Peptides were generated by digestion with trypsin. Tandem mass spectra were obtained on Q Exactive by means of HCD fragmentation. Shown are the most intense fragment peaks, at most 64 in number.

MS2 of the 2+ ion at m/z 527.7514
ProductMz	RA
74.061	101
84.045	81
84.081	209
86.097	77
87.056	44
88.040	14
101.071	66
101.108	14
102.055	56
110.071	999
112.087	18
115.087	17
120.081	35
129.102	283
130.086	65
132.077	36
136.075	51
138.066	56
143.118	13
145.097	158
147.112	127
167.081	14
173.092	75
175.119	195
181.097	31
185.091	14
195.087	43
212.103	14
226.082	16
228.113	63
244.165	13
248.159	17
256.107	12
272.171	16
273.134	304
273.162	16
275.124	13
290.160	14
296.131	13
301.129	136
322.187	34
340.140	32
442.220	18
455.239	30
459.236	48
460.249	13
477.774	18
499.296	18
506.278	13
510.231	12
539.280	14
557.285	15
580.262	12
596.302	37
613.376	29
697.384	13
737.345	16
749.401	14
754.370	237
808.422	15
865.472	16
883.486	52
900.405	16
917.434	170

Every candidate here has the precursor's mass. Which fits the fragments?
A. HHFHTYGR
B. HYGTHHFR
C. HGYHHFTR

Answer: B
Matches among the b and y ions: 3 for A, 6 for B and 3 for C.

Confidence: firm
Assignments: 110.071 (H immonium), 273.134 (a2), 754.370 (y6), 175.119 (y1), 917.434 (y7), 301.129 (b2), 74.061 (T immonium), 136.075 (Y immonium), 596.302 (y4), 120.081 (F immonium), 322.187 (y2), 340.140 (b3-H2O), 442.220 (y3-NH3), 112.087 (R-NH3 immonium), 737.345 (y6-NH3), 900.405 (y7-NH3), 275.124 (int. HH)